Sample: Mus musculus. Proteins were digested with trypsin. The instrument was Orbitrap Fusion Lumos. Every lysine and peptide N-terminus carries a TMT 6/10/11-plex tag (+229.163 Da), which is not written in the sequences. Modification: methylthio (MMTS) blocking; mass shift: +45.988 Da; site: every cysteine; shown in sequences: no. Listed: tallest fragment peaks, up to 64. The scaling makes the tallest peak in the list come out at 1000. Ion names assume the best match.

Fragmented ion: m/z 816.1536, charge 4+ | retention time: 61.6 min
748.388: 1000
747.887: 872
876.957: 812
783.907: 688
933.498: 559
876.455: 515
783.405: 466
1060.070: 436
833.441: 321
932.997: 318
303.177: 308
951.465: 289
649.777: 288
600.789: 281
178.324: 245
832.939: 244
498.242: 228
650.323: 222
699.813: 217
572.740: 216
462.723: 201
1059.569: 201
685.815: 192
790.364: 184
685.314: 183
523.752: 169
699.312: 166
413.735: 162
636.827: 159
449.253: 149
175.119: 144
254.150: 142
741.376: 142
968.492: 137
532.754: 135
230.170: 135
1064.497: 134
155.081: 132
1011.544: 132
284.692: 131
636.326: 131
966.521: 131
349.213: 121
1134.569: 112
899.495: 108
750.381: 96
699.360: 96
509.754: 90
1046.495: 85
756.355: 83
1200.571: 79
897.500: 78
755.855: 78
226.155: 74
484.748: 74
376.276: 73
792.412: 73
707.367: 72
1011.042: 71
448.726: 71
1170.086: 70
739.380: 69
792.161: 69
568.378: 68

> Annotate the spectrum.
155.081 [PG internal], 175.119 [y(1)], 230.170 [tag ion], 254.150 [PGV internal], 284.692 [b(3)-H3PO4 2+], 303.177 [y(2)], 349.213 [b(4)-H3PO4 2+], 413.735 [b(5)-H3PO4 2+], 449.253 [b(6)-H3PO4 2+], 462.723 [b(5) 2+], 484.748 [y(8) 2+], 498.242 [b(6) 2+], 523.752 [b(7)-H3PO4 2+], 568.378 [b(3)-H3PO4], 572.740 [b(7) 2+], 600.789 [b(9)-H3PO4 2+], 649.777 [b(9) 2+], 650.323 [b(10)-H3PO4 2+], 699.312 [b(10) 2+], 699.360 [y(12) 2+], 699.813 [b(10) 2+ iso1], 739.380 [y(13)-NH3 2+], 747.887 [y(13) 2+], 748.388 [y(13) 2+ iso1], 750.381 [b(12)-H3PO4 2+], 755.855 [b(11) 2+], 756.355 [b(11) 2+ iso1], 783.405 [y(14) 2+], 783.907 [y(14) 2+ iso1], 790.364 [b(12)-H2O 2+], 832.939 [y(15) 2+], 833.441 [y(15) 2+ iso1], 876.455 [y(16) 2+], 876.957 [y(16) 2+ iso1], 897.500 [b(6)-H3PO4], 932.997 [y(17) 2+], 933.498 [y(17) 2+ iso1], 951.465 [y(8)-NH3], 968.492 [y(8)], 1011.042 [y(19) 2+], 1011.544 [y(19) 2+ iso1], 1046.495 [b(7)-H3PO4], 1059.569 [y(20) 2+], 1060.070 [y(20) 2+ iso1], 1200.571 [b(9)-H3PO4]

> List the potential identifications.
1. RLS(+79.97)EEACPGVLSVAPTVTQPPGREEQR | 0.99

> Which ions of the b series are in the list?
b5, b6, b7, b9, b10 and b11.

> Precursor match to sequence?
The mass error is -1.0 ppm, as the calculated m/z is 816.1544.

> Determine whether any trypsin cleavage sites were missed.
2 found, after R1 and R23.

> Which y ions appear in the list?
y1, y2, y8, y12, y13, y14, y15, y16, y17, y19 and y20.